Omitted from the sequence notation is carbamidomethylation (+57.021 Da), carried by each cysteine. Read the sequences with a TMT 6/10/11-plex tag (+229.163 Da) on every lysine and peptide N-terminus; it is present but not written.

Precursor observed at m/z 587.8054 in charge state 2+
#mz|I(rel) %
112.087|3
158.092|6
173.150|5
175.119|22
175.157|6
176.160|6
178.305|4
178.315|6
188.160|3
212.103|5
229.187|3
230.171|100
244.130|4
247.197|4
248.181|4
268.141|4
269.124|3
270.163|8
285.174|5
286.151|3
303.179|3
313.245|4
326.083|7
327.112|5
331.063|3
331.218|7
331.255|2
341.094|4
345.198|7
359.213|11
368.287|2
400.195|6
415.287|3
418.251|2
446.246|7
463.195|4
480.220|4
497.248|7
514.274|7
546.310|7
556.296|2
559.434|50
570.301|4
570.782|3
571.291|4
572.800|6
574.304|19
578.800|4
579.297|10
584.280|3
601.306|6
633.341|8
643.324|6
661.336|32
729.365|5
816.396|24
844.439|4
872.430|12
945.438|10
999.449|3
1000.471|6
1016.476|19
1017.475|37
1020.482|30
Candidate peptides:
1) ESQSPNQR (very high)
Mods: only the fixed ones | Formula: C44[13C]4H80N15[15N]O18 | Monoisotopic mass: 1173.5941 Da | Order not shown by the fragments: P5-N6
Annotated peaks:
tag ion	230.171
b4	661.336
y7	816.396
y1	175.119
b3	574.304
b6	872.430
b1	359.213
precursor-NH3^2+	579.297
a4	633.341
b2	446.246
y4-NH3	497.248
a1	331.218
y4	514.274
a3	546.310
b4-H2O	643.324
y5	601.306
y3-NH3	400.195
y1-NH3	158.092
y6	729.365
precursor-H2O^2+	578.800
a6	844.439
y5-NH3	584.280
imm R-NH3	112.087
y2	303.179
y2-NH3	286.151
a2	418.251
b3-H2O	556.296

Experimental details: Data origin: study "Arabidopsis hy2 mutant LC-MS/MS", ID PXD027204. The sample derives from Arabidopsis thaliana. Recorded for this sample: strain: Col-4; material: seedlings; genotype: wild type; medium: half-strength Murashige and Skoog, 1% sucrose, agar; fraction: 5. Peptides were produced with trypsin as the protease. MS/MS on Orbitrap Fusion Lumos, fragmentation by HCD.